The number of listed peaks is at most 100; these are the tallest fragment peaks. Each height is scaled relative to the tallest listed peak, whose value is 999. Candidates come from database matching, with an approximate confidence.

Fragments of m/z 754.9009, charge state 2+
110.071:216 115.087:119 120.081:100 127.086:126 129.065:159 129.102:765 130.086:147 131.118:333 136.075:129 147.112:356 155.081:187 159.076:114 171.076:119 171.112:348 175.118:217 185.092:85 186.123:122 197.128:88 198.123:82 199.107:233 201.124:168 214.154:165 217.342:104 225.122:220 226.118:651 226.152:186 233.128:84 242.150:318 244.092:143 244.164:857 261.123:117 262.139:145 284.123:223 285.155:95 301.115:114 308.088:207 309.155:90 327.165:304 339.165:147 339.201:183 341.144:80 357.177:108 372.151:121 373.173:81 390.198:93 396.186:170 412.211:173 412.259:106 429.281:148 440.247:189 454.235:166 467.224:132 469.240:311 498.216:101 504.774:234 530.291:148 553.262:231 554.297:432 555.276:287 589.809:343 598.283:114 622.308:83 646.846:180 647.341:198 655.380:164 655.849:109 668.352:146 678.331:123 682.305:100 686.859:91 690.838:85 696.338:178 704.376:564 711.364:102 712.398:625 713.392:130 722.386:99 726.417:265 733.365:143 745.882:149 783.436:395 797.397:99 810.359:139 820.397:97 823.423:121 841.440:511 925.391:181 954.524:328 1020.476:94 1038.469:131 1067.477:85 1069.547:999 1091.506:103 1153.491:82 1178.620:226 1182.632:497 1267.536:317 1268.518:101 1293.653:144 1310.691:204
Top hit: TPQIDIEGPEGKPK, probability 99%
Mods: none
Theoretical neutral mass: 1507.7882 Da
Precursor error: -0.6 ppm
Explained intensity: 45%
Cleavages seen: 11 of 13
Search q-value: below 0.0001
Species: Danio rerio
Neutral mass: 1507.787 Da
Residues whose order the peaks leave open: P9-E10, G11-K12
Peak assignments: y1-18 at 129.102, y1-17 at 130.086, y1 at 147.112, a2 at 171.112, b2 at 199.107, y2-18 at 226.152, y2 at 244.164, internal-EGP at 284.123, b3-18 at 309.155, b3 at 327.165, internal-PQI at 339.201, internal-GPEG at 341.144, internal-QID at 357.177, y4 at 429.281, b4 at 440.247, b5 at 555.276, y12-18(2+) at 646.846, y12-17(2+) at 647.341, y6 at 655.380, y12(2+) at 655.849, y13(2+) at 704.376, y7 at 712.398, b7 at 797.397, y8-18 at 823.423, y8 at 841.440, y9 at 954.524, y10 at 1069.547, y11 at 1182.632, y12-17 at 1293.653, y12 at 1310.691

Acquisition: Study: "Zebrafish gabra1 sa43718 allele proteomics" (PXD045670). The sample under study is from Danio rerio. Sample conditions: material: whole brain homogenate. The peptides come from proteins digested with trypsin. Data were collected on Q Exactive.